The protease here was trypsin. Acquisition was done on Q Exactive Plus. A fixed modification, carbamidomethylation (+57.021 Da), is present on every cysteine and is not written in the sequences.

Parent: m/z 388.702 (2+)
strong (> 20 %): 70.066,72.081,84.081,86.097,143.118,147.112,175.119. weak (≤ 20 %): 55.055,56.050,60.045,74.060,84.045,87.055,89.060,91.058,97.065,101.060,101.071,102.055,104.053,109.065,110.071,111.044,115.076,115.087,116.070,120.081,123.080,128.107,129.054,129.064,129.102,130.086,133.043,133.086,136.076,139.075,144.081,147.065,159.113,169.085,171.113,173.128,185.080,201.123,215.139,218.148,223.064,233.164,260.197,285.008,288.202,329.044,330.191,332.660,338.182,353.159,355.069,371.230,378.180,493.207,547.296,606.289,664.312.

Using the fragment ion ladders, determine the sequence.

The precursor at m/z 388.702 with charge 2+ has a neutral mass of 775.389 Da.

y-ion ladder, read starting at the C-terminus, from H2O plus a proton (19.018):
y1 147.112: +128.094 = K
y2 218.148: +71.036 = A
y3 378.180: +160.032 = C(+57.02)
y4 493.207: +115.027 = D
y5 606.289: +113.082 = L/I
MH+ minus the last y ion: 170.11 = a gap that fits A + V, or G + L/I (order open)

So far the sequence reads {170.11}LDCAK, with masses in place of the unread parts. L is written for L/I.

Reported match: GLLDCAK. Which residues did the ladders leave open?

170.11: GL, 170.106 by calculation
Peptide mass: 775.390 Da (calculated).

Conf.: near certain, 98%
Peak labels:
147.11  y1
218.15  y2
378.18  y3
493.21  y4
606.29  y5
171.11  b2
129.10  y1-H2O
130.09  y1-NH3
201.12  y2-NH3
143.12  a2
84.08  imm(K-NH3)
86.10  imm(L/I)
133.04  imm(C(cam))